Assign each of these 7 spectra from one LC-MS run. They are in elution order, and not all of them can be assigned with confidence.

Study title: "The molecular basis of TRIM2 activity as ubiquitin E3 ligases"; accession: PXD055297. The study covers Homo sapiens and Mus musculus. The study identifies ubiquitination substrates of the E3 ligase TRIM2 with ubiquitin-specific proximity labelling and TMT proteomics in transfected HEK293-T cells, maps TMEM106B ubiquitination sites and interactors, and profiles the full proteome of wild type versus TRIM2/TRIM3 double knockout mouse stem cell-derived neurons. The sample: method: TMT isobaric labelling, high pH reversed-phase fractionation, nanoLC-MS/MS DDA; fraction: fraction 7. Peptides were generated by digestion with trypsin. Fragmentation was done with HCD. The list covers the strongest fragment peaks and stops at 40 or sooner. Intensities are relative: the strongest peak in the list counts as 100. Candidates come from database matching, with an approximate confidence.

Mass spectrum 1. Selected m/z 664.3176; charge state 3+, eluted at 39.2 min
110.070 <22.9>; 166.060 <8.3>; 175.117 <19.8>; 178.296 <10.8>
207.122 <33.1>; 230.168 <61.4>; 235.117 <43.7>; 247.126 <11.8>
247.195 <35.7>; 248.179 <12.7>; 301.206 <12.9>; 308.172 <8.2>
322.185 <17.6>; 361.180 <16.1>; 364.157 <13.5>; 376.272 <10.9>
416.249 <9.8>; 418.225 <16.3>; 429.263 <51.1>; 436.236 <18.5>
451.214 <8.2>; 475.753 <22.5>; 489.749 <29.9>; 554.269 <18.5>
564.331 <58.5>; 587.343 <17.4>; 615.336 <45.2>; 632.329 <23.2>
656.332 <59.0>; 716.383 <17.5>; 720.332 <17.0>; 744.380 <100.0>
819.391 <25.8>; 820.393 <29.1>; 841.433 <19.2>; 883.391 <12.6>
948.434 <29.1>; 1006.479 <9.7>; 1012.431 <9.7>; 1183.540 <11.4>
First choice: [+229.1629]-AQWEPHEYPATM[+15.9949]ER via the M+1 peak, 0.95; [+229.1629]-AQWEPHEYP[+15.9949]ATMER via the M+1 peak, 0.05
PTMs: a TMT 6/10/11-plex tag on the N-terminus and oxidation on M12
Protein match: WD repeat-containing protein 81 (Wdr81, Q5ND34)
Peak labels for the leading candidate: immonium H = 110.070 | y1 = 175.117 | intact tag = 230.168 | b1 = 301.206 | int. EPH = 364.157 | b2 = 429.263 | b6^2 = 489.749 | b7^2 = 554.269 | a3 = 587.343 | b3 = 615.336 | y6-64 = 656.332 | a4 = 716.383 | y6 = 720.332 | b4 = 744.380 | y7-64 = 819.391 | y7-64 isotope = 820.393 | b5 = 841.433 | y7 = 883.391 | y8-64 = 948.434 | y8 = 1012.431

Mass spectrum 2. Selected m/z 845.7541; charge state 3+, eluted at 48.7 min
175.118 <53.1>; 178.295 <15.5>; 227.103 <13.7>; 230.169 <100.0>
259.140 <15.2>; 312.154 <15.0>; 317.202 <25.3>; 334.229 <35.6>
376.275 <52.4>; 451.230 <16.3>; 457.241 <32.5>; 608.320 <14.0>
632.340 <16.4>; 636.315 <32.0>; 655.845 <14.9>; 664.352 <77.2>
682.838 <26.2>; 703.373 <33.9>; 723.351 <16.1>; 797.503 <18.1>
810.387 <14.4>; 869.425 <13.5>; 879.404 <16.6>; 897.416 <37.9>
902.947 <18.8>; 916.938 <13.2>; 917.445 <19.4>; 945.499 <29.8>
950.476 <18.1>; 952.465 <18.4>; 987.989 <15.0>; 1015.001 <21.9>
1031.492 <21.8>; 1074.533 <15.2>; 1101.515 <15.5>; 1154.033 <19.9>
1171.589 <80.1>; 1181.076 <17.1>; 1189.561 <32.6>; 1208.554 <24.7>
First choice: [+229.1629]-SW[+3.9949]ESSSPVDRPELEAASPTTR, 0.90
PTMs: a TMT 6/10/11-plex tag on the N-terminus and oxidation to kynurenine on W2
Protein match: Zinc finger C3HC-type protein 1 (Zc3hc1, Q80YV2)
Peak labels: y1 = 175.118 | int. PE = 227.103 | intact tag = 230.169 | y2-17 = 259.140 | int. PVD = 312.154 | b1 = 317.202 | y4-17 = 457.241 | a3 = 608.320 | y6 = 632.340 | b3 = 636.315 | y12-17^2 = 655.845 | y12^2 = 664.352 | b10^2 = 682.838 | y7 = 703.373 | b4 = 723.351 | b5 = 810.387 | a6 = 869.425 | b6-18 = 879.404 | b6 = 897.416 | b14^2 = 916.938 | b14^2 isotope = 917.445 | y9 = 945.499 | y18^2 = 950.476 | b15^2 = 952.465 | b16^2 = 987.989 | y19^2 = 1015.001 | b17^2 = 1031.492 | y10 = 1074.533 | y20-17^2 = 1101.515 | y11 = 1171.589 | b20^2 = 1181.076 | b9 = 1208.554

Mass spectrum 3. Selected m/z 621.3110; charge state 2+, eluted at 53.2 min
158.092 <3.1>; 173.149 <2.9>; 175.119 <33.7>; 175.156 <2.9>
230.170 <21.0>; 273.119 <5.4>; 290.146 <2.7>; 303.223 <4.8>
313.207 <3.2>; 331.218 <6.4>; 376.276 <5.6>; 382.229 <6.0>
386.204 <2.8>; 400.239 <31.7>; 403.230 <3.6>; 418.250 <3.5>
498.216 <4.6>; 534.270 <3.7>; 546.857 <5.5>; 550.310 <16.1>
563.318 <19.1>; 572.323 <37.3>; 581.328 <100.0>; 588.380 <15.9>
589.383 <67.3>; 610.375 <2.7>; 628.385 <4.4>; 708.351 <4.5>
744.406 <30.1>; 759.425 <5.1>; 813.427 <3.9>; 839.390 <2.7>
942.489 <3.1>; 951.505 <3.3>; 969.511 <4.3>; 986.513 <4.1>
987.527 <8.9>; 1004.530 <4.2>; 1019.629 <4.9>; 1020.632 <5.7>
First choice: [+229.1629]-TS[+79.9663]PLMLDR, 0.99
PTMs: a TMT 6/10/11-plex tag on the N-terminus and phosphorylation on S2
Protein match: Serine/arginine repetitive matrix protein 2 (Srrm2, Q8BTI8)
Peak labels: y1-17 = 158.092 | y1 = 175.119 | intact tag = 230.170 | y2-17 = 273.119 | y2 = 290.146 | a1 = 303.223 | b1 = 331.218 | y3-17 = 386.204 | b2-98 = 400.239 | y3 = 403.230 | b2 = 498.216 | y4 = 534.270 | parent-98^2 = 572.323 | b4-98 = 610.375 | b4 = 708.351 | y6 = 744.406 | y7-98 = 813.427 | b5 = 839.390

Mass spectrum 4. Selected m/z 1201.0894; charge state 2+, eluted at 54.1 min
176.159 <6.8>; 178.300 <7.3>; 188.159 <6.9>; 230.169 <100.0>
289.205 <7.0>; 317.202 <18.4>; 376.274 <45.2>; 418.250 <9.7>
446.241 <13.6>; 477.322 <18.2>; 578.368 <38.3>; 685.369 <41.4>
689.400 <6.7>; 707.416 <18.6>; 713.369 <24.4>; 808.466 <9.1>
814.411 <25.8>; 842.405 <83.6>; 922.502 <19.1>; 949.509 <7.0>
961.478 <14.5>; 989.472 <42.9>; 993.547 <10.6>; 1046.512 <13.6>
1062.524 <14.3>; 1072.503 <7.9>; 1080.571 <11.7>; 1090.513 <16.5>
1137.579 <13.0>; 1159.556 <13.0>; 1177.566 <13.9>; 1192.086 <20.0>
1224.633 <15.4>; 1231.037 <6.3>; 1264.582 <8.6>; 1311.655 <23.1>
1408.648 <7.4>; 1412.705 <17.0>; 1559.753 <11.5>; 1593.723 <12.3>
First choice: [+229.1629]-SEN[-17.0265]GLEFTSSGSANTETTK[+229.1629], 0.70
Peak labels: intact tag = 230.169 | a1 = 289.205 | b1 = 317.202 | y1 = 376.274 | a2 = 418.250 | b2 = 446.241 | y2 = 477.322 | y3 = 578.368 | a5 = 685.369 | y4-18 = 689.400 | y4 = 707.416 | b5 = 713.369 | y5 = 808.466 | a6 = 814.411 | b6 = 842.405 | y6 = 922.502 | a7 = 961.478 | b7 = 989.472 | y7 = 993.547 | a8 = 1062.524 | b8-18 = 1072.503 | y8 = 1080.571 | b8 = 1090.513 | y9 = 1137.579 | b9-18 = 1159.556 | b9 = 1177.566 | parent-18^2 = 1192.086 | y10 = 1224.633 | b10 = 1264.582 | y11 = 1311.655 | b12 = 1408.648 | y12 = 1412.705 | y13 = 1559.753 | b14 = 1593.723

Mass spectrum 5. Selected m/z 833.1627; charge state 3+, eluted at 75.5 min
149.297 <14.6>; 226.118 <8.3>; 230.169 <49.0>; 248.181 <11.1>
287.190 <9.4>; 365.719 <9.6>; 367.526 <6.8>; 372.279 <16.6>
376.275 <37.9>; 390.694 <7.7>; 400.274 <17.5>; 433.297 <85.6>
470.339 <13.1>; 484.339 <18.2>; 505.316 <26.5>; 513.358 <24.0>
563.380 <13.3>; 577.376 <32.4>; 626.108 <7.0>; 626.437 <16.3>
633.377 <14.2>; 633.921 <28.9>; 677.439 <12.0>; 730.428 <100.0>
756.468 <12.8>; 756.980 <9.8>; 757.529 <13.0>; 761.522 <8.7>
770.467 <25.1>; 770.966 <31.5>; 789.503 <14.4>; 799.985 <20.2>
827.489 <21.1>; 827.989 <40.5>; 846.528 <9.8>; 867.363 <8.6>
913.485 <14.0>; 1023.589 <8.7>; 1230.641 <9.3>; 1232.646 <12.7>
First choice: [+229.1629]-GIK[+229.1629]PIWISGENIPQEK[+229.1629] via the M+1 peak, 0.99
PTMs: a TMT 6/10/11-plex tag on the N-terminus, a TMT 6/10/11-plex tag on K3 and a TMT 6/10/11-plex tag on K16
Peak labels: int. PQ = 226.118 | intact tag = 230.169 | b1 = 287.190 | y4^2 = 365.719 | a2 = 372.279 | y1 = 376.275 | b2 = 400.274 | b5^2 = 484.339 | y2 = 505.316 | b6^2 = 577.376 | y3 = 633.377 | b7^2 = 633.921 | b8^2 = 677.439 | y4 = 730.428 | b3 = 757.529 | b10^2 = 770.467 | b10^2 isotope = 770.966 | b11^2 = 827.489 | b11^2 isotope = 827.989 | y9 = 1230.641

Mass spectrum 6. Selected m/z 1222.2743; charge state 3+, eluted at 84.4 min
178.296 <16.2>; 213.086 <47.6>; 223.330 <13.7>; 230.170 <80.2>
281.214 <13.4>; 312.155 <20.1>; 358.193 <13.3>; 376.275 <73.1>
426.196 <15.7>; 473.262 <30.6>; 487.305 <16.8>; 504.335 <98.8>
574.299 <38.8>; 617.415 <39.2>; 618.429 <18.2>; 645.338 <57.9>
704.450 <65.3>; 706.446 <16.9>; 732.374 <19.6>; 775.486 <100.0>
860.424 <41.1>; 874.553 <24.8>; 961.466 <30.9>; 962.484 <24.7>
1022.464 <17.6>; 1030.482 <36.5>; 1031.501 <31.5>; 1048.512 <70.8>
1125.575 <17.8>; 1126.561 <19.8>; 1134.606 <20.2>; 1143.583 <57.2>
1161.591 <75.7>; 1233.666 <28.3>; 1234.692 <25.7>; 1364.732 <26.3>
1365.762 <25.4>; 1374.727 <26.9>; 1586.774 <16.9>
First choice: [+229.1629]-NETASQTSLPDVNNEGDQAVMEETVASLQK[+229.1629] via the M+1 peak, 0.98
PTMs: a TMT 6/10/11-plex tag on the N-terminus and a TMT 6/10/11-plex tag on K30
Protein match: Golgb1 protein (Golgb1, B2RWW2)
Peak labels: int. PD = 213.086 | intact tag = 230.170 | int. PDV = 312.155 | y1 = 376.275 | int. PDVN = 426.196 | b2 = 473.262 | y2-17 = 487.305 | y2 = 504.335 | b3 = 574.299 | y3 = 617.415 | b4 = 645.338 | y4 = 704.450 | b5 = 732.374 | y5 = 775.486 | b6 = 860.424 | y6 = 874.553 | b7 = 961.466 | b8-18 = 1030.482 | b8-17 = 1031.501 | b8 = 1048.512 | b9-18 = 1143.583 | b9 = 1161.591 | y9 = 1233.666 | y10 = 1364.732 | b13 = 1586.774

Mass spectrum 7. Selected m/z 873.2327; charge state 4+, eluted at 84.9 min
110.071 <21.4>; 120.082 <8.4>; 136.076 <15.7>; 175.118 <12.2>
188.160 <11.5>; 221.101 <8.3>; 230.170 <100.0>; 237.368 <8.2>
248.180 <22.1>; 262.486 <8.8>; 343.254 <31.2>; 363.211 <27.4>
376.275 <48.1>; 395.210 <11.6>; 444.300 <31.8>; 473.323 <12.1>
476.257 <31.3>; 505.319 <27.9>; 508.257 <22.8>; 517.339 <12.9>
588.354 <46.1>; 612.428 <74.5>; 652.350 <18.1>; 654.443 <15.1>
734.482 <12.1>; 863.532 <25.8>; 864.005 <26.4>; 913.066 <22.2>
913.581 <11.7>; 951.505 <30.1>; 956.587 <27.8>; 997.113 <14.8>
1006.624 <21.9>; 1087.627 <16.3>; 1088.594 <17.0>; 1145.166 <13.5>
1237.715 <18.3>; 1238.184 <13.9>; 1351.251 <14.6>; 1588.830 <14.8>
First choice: [+229.1629]-LTPLVLK[+229.1629]PFGNSVSVYNGEPEHM[+15.9949]EK[+229.1629] via the M+1 peak, 0.95
PTMs: a TMT 6/10/11-plex tag on the N-terminus, a TMT 6/10/11-plex tag on K7, oxidation on M23 and a TMT 6/10/11-plex tag on K25
Protein match: Delta(14)-sterol reductase LBR (Lbr, Q3U9G9)
Peak labels: immonium H = 110.071 | immonium F = 120.082 | immonium Y = 136.076 | intact tag = 230.170 | b1 = 343.254 | y4-64^2 = 363.211 | y1 = 376.275 | y4^2 = 395.210 | b2 = 444.300 | y6-64^2 = 476.257 | y2 = 505.319 | y6^2 = 508.257 | y3-64 = 588.354 | b7^2 = 612.428 | y3 = 652.350 | b4 = 654.443 | b9^2 = 734.482 | b12^2 = 863.532 | b13^2 = 913.066 | y6-64 = 951.505 | b14^2 = 956.587 | b15-18^2 = 997.113 | b19^2 = 1237.715